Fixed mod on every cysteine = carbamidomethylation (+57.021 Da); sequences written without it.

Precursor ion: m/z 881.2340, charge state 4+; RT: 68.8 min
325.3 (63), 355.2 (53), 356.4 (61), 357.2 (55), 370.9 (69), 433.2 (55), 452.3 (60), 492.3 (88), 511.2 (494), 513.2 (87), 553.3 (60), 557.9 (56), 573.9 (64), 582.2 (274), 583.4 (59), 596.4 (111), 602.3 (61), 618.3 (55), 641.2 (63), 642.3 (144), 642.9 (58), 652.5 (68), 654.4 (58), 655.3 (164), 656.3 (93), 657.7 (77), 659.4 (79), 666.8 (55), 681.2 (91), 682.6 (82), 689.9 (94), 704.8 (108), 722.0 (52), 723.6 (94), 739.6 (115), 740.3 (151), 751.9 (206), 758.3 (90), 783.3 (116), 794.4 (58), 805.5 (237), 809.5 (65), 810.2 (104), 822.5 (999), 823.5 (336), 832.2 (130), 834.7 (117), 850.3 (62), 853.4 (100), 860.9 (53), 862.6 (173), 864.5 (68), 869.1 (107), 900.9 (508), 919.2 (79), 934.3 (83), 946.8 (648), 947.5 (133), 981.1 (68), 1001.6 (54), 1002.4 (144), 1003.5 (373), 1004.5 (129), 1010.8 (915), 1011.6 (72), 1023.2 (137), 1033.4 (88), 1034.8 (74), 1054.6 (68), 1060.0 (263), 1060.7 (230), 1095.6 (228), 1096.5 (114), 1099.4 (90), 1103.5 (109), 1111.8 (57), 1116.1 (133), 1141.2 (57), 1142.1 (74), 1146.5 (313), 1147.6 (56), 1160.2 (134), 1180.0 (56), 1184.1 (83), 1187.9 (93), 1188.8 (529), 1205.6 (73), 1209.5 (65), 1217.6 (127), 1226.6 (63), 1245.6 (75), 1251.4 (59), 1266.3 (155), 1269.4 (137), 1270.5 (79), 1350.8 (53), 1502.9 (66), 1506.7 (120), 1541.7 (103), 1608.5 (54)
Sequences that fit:
#1 LPENVVAVPNLGEAVQDADLLVFVIPHQFIHK | 0.99
Mods: none | Molecular formula: C164H257N41O45 | Calculated monoisotopic mass: 3520.9082 Da | Intensity explained: 45% | Neutral mass: 3520.907 Da | Stretches of unproven order: L1-V5, P9-N10, D17-A18, D19-L20, L21-P26, H27-K32
Explained peaks: {"822.5": "b8", "1010.8": "y17++", "946.8": "y16++", "1188.8": "y21++", "900.9": "y24+++", "823.5": "b8 isotope", "1146.5": "b11", "1060.0": "y18++", "805.5": "b8-NH3", "1095.6": "y19++", "655.3": "y5-NH3", "1023.2": "b20++", "1160.2": "y20++", "739.6": "y12++", "853.4": "y14++", "723.6": "b7", "1033.4": "b10", "864.5": "b17-H2O++", "652.5": "b6", "1502.9": "b15", "809.5": "y6", "553.3": "b5", "654.4": "y5-H2O", "1147.6": "b11 isotope", "1350.8": "y24++"}

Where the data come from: The biological source of the sample is Rattus norvegicus. Experimental condition: strain: Brown Norway; material: retina. The proteins had been digested by trypsin. The instrument in this experiment was LTQ Orbitrap Velos. Low-resolution MS/MS; allow 0.5 m/z on fragment masses.